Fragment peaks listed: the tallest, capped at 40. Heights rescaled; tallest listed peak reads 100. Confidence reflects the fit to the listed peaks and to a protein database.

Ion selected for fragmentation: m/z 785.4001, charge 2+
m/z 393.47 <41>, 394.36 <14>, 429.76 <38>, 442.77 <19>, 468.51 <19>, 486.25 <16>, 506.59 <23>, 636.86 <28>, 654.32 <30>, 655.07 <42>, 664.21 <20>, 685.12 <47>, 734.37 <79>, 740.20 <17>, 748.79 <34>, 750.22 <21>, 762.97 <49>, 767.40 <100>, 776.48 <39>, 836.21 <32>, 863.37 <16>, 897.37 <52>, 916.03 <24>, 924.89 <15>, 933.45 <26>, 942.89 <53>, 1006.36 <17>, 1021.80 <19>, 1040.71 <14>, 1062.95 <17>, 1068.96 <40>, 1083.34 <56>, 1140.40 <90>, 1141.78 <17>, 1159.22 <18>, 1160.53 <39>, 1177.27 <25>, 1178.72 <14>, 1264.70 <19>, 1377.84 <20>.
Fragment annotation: 685.12 y12 2+, 734.37 y6, 776.48 precursor-H2O 2+, 836.21 b8, 897.37 y7, 1083.34 y8, 1140.40 y9, 1177.27 b11
Likeliest peptide: SLGTAGWYNNIAFR - 99%
Formula: C72H104N20O20; Monoisotopic mass: 1568.7736 Da; Mass error: +7.7 ppm; Cleavages seen: 6 of 13; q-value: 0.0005; Protein match: trans-2-enoyl-CoA reductase (NAD(+)) (C8U37_11826, A0A2T5IEH6); Organism: Trichococcus patagoniensis; Observed mass: 1568.786 Da; Residues whose order the peaks leave open: S1-L2, G3-A5, N9-I11, A12-R14

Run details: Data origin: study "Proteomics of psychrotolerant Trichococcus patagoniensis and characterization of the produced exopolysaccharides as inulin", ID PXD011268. Sample from Trichococcus patagoniensis. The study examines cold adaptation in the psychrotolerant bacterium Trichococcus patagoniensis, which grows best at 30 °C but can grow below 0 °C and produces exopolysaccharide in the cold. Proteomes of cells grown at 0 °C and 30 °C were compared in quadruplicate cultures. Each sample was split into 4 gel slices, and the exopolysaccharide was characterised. Experimental condition: strain: DSM 18806T; material: cells; treatment: growth at 30 °C; extract: French press lysate, in-gel tryptic digest; fraction: gel slice b. Digestion of the proteins employed trypsin. Precursors were fragmented using CID; instrument: LTQ Orbitrap. Fragment m/z values are accurate only to about 0.5.